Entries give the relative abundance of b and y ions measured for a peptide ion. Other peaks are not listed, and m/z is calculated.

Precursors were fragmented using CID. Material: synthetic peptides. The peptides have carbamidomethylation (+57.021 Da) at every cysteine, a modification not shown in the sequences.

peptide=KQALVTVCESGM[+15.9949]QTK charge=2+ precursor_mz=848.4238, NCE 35
257.161=2% b2
328.198=2% b3
441.282=11% b4
478.694=5% y8++
515.273=2% b9++
523.254=9% y4
528.228=5% y9++
540.350=30% b5
578.752=2% y10++
580.276=14% y5
587.300=5% b11++
628.286=5% y11++
641.398=11% b6
660.818=2% b12++
667.308=18% y6
684.828=5% y12++
720.347=5% y13++
724.847=2% b13++
740.466=30% b7
775.371=23% b14++
784.376=41% y14++
796.351=14% y7
900.497=5% b8
956.381=52% y8
1029.540=14% b9
1055.450=30% y9
1116.572=9% b10
1156.497=100% y10
1173.593=5% b11
1255.566=27% y11
1320.629=2% b12
1368.650=9% y12
1439.687=25% y13
1549.735=5% b14
1567.745=5% y14

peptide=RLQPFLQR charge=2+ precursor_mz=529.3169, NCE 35
175.119=55% y1
270.192=10% b2
303.178=10% y2
321.690=10% b5++
378.232=5% b6++
398.251=80% b3
416.262=20% y3
442.261=10% b7++
451.266=10% y7++
563.330=5% y4
642.372=60% b5
660.383=75% y5
755.456=85% b6
788.441=25% y6
883.515=100% b7
901.525=60% y7

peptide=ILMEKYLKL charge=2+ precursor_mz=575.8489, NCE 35
227.175=33% b2
260.197=12% y2
358.216=4% b3
373.281=4% y3
397.245=9% y6++
462.765=64% y7++
487.258=8% b4
510.302=33% b8++
519.307=100% y8++
536.344=14% y4
615.353=4% b5
664.439=18% y5
778.417=10% b6
793.482=82% y6
891.501=38% b7
924.522=93% y7
1019.596=4% b8
1037.606=9% y8

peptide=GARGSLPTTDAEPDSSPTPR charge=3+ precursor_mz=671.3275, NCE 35
272.172=2% y2
429.220=62% b5
470.272=13% y4
478.743=6% b10++
493.233=3% y9++
514.262=19% b11++
528.751=1% y10++
542.305=8% b6
557.304=7% y5
578.783=100% b12++
586.265=2% y11++
627.310=4% b13++
636.789=3% y12++
639.357=3% b7
644.336=7% y6
684.823=2% b14++
728.339=7% b15++
735.839=4% y14++
740.405=2% b8
759.363=3% y7
771.855=14% b16++
820.382=1% b17++
841.453=2% b9
856.416=82% y8
870.905=8% b18++
956.480=2% b10
985.458=7% y9
1027.517=4% b11
1056.496=2% y10
1156.559=21% b12

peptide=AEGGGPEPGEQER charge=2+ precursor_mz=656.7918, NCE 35
304.162=2% y2
315.130=1% b4
358.172=1% y6++
372.151=2% b5
432.220=6% y3
469.204=1% b6
471.220=8% y8++
499.731=8% y9++
528.241=5% y10++
556.752=44% y11++
561.263=2% y4
598.247=30% b7
618.284=4% y5
621.273=3% y12++
715.337=100% y6
844.380=2% y7
881.364=4% b10
941.432=23% y8
998.454=8% y9
1009.422=2% b11
1055.475=2% y10
1112.497=6% y11
1138.465=3% b12

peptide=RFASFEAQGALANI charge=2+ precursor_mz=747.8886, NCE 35
469.230=25% b8++
558.325=12% y6
589.801=50% b11++
609.314=25% b5
686.383=38% y7
738.357=25% b6
809.394=38% b7
937.453=100% b8
994.474=12% b9
1178.595=62% b11

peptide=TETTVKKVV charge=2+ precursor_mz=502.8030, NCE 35
217.155=11% y2
231.098=33% b2
332.145=7% b3
345.250=9% y3
387.758=61% y7++
394.729=4% b7++
433.193=3% b4
444.263=100% b8++
452.279=9% y8++
473.345=13% y4
532.261=4% b5
572.413=10% y5
660.356=2% b6
673.461=15% y6
774.508=43% y7
788.451=22% b7
887.520=5% b8

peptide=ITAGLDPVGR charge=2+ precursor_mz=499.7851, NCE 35
175.119=6% y1
215.139=28% b2
232.140=3% y2
272.148=4% y5++
286.176=2% b3
328.690=2% y6++
343.198=13% b4
357.201=7% y7++
392.719=29% y8++
428.262=58% y4
443.243=17% y9++
456.282=25% b5
543.289=63% y5
571.309=23% b6
656.373=15% y6
713.394=36% y7
767.430=3% b8
784.431=100% y8
824.451=2% b9
885.479=8% y9

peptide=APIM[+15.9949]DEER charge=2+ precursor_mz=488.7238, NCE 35
169.097=5% b2
175.119=4% y1
282.181=4% b3
304.162=19% y2
404.679=14% y6++
429.217=4% b4
433.204=10% y3
453.205=100% y7++
544.244=7% b5
548.231=13% y4
673.286=12% b6
695.266=24% y5
802.329=2% b7
808.351=19% y6

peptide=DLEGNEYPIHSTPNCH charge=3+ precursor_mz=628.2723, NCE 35
229.118=9% b2
358.161=6% b3
415.182=2% b4
426.674=4% y7++
483.217=1% y8++
527.203=7% y4
529.225=4% b5
531.743=28% y9++
584.767=4% b10++
613.275=16% y10++
658.268=5% b6
677.796=17% y11++
678.807=5% b12++
715.283=4% y6
734.817=17% y12++
763.328=96% y13++
821.331=7% b7
827.849=100% y14++
852.342=1% y7
864.370=3% b15++
1062.479=1% y9

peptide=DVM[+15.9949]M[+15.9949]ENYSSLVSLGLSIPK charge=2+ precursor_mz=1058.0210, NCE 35
357.250=7% y3
362.138=1% b3
444.282=11% y4
509.173=2% b4
557.366=6% y5
614.387=47% y6
638.216=5% b5
727.471=15% y7
752.259=5% b6
814.503=100% y8
877.456=2% y16++
913.572=36% y9
915.322=26% b7
950.973=25% y17++
1000.508=2% y18++
1002.354=10% b8
1026.656=100% y10
1089.386=3% b9
1113.688=28% y11
1200.720=52% y12
1202.470=14% b10
1301.539=48% b11
1363.783=18% y13
1388.571=8% b12
1477.826=17% y14
1501.655=23% b13
1558.676=5% b14
1606.869=6% y15
1671.760=13% b15
1753.904=6% y16
1758.792=11% b16
1871.877=13% b17

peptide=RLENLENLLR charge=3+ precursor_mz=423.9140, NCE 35
175.119=7% y1
200.121=1% b3++
201.147=1% y3++
258.169=9% y4++
270.192=2% b2
288.203=23% y2
313.685=34% b5++
322.690=9% y5++
378.206=77% b6++
379.232=9% y6++
399.235=10% b3
401.287=14% y3
435.227=9% b7++
436.253=1% y7++
491.769=16% b8++
513.278=41% b4
515.330=100% y4
548.311=8% b9++
626.362=32% b5
644.373=24% y5
755.405=6% b6
869.448=2% b7

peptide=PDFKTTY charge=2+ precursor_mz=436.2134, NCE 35
182.081=29% y1
213.087=45% b2
283.129=16% y2
295.153=2% b5++
345.676=16% b6++
360.155=14% b3
384.177=4% y3
387.687=6% y6++
488.250=18% b4
512.271=15% y4
589.298=10% b5
659.340=100% y5
690.346=22% b6
774.367=67% y6

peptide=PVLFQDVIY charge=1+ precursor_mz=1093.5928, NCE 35
310.213=2% b3
457.281=9% b4
585.340=18% b5
637.319=4% y5
700.366=29% b6
784.388=9% y6
799.435=60% b7
897.472=1% y7
912.519=100% b8